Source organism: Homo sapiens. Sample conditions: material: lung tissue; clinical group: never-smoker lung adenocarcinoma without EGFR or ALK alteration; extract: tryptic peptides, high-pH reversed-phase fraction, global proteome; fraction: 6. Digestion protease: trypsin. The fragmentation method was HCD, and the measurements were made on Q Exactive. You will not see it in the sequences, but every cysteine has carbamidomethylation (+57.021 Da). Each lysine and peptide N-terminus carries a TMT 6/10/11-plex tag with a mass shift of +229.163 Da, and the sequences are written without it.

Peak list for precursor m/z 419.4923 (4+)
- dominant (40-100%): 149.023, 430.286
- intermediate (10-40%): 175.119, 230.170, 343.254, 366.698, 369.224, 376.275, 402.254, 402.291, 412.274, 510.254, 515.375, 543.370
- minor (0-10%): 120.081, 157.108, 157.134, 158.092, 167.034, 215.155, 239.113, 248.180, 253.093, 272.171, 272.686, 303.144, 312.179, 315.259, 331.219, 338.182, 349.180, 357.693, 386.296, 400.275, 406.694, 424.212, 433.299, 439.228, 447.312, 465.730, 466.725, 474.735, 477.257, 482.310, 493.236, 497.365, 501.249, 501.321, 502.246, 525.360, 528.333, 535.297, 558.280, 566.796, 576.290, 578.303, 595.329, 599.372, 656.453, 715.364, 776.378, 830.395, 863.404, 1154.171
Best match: LSIIATDHTYRR (99%)
Modified residues: only the fixed ones; Elemental formula: C71[13C]4H124N21[15N]O21; Precursor error: -0.9 ppm; Intensity explained: 62%; Bond coverage: 10 of 11; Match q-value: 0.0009; Protein: Collagen alpha-1(VI) chain (COL6A1, P12109); Residues: 200-211; Neutral mass: 1673.940 Da; Stretches of unproven order: T9-Y10
Marked peaks: 430.286 -> b2, 543.370 -> b3, 366.698 -> y5++, 175.119 -> y1, 230.170 -> intact tag, 343.254 -> b1, 510.254 -> y8++, 515.375 -> a3, 412.274 -> b2-H2O, 402.291 -> a2, 315.259 -> a1, 525.360 -> b3-H2O, 357.693 -> y5-H2O++, 474.735 -> y7++, 501.249 -> y8-H2O++, 578.303 -> y4-NH3, 566.796 -> y9++, 465.730 -> y7-H2O++, 424.212 -> y6++, 558.280 -> y9-NH3++, 157.108 -> y1-H2O, 715.364 -> y5-NH3, 253.093 -> int(DH), 477.257 -> y3-NH3, 595.329 -> y4, 656.453 -> b4, 158.092 -> y1-NH3, 239.113 -> int(HT), 830.395 -> y6-NH3, 331.219 -> y2